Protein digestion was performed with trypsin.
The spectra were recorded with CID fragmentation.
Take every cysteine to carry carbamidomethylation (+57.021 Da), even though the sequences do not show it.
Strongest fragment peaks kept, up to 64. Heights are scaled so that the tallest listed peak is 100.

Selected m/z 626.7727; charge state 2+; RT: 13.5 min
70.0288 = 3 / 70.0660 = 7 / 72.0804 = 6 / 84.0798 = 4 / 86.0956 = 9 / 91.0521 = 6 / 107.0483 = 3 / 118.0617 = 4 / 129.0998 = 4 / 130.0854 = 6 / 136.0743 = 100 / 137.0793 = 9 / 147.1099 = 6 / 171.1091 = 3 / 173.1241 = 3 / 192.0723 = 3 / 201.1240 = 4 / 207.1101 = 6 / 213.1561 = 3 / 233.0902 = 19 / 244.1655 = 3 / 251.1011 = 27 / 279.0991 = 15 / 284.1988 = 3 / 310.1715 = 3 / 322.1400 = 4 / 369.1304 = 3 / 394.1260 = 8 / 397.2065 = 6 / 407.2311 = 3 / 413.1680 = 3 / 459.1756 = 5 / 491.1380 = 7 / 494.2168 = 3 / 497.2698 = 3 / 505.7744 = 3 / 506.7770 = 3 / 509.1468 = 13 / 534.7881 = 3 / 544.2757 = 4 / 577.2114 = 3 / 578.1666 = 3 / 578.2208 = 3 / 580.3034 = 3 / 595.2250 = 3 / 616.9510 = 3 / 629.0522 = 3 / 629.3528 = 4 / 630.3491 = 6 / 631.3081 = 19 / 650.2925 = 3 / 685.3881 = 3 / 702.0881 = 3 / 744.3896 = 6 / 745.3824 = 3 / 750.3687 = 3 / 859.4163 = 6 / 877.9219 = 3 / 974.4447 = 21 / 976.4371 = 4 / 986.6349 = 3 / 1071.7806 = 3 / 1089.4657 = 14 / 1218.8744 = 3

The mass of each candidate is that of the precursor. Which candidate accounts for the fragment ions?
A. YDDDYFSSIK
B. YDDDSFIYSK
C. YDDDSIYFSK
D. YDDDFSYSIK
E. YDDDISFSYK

YDDDISFSYK (E).

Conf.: near certain
Fragment ions: 136.0743 (immonium Y) | 251.1011 (a(2)) | 974.4447 (y(8)) | 631.3081 (y(5)) | 279.0991 (b(2)) | 1089.4657 (y(9)) | 509.1468 (b(4)) | 137.0793 (immonium Y 13C) | 86.0956 (immonium L/I) | 394.1260 (b(3)) | 491.1380 (b(4)-H2O) | 859.4163 (y(7)) | 147.1099 (y(1)) | 130.0854 (y(1)-NH3) | 397.2065 (y(3)) | 744.3896 (y(6)) | 544.2757 (y(4)) | 84.0798 (immonium K-NH3) | 322.1400 (SFS internal) | 201.1240 (IS internal) | 310.1715 (y(2))